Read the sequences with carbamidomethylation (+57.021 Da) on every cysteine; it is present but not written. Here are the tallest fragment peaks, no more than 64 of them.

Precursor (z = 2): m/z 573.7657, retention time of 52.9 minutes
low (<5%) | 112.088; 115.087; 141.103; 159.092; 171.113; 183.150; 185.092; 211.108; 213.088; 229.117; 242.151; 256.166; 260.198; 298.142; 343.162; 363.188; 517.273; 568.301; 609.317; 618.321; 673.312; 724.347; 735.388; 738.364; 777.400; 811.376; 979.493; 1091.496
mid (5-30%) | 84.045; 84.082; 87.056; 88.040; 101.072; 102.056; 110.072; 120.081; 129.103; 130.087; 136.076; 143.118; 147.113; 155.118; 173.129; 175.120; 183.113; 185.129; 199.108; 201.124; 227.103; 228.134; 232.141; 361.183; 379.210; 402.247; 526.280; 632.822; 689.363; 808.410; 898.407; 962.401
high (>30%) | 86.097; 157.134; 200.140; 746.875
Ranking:
1. AISSDM[Oxidation]FFGR (near certain, 98%)
Monoisotopic mass: 1145.5175 Da
Explained intensity: 42%
From protein: ADP-ribosylation factor GTPase-activating protein 2 (ARFGAP2, Q8N6H7)
Residues: 430-439
Precursor neutral mass: 1145.517 Da
Order not shown by the fragments: A1-I2, S3-D5
Peak identities: 86.097 [imm. L/I], 88.040 [imm. D], 112.088 [imm. R-NH3], 120.081 [imm. F], 157.134 [a2], 175.120 [y1], 185.129 [b2], 232.141 [y2], 379.210 [y3], 526.280 [y4], 609.317 [y5-CH4SO], 673.312 [y5], 724.347 [y6-CH4SO], 811.376 [y7-CH4SO], 898.407 [y8-CH4SO], 962.401 [y8]

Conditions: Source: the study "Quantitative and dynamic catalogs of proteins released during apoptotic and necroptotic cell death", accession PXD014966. Organism(s): Homo sapiens. The sample: time: 1 h; method: label-free. Proteins were digested with trypsin. Fragmented by HCD.